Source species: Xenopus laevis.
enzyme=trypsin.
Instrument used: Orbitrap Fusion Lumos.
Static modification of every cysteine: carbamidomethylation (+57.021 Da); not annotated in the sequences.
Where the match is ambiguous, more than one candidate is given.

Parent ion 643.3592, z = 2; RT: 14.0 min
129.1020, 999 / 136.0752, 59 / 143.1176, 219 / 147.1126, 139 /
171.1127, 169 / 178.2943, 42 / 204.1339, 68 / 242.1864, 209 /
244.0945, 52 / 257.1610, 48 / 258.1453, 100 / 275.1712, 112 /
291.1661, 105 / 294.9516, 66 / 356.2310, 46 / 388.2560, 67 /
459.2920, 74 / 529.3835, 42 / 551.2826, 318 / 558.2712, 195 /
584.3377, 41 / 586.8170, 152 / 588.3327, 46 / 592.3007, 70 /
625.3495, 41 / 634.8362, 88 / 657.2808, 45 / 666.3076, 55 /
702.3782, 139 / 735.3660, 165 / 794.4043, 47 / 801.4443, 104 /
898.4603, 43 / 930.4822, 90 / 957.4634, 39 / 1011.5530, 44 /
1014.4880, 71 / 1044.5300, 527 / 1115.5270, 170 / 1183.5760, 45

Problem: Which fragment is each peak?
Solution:
- 129.1020: y1-18
- 1044.5300: y9
- 242.1864: b2
- 586.8170: y10^2+
- 147.1126: y1
- 702.3782: y6
- 275.1712: y2
- 801.4443: y7
- 258.1453: y2-17
- 930.4822: y8
- 459.2920: y4
- 388.2560: y3
- 257.1610: y2-18
- 588.3327: y5
- 356.2310: b3
- 1011.5530: b9
- 898.4603: b8
- 584.3377: b5

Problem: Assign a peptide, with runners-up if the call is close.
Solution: LKNEVNEAIQK
Confidence: very high
Next best: n/a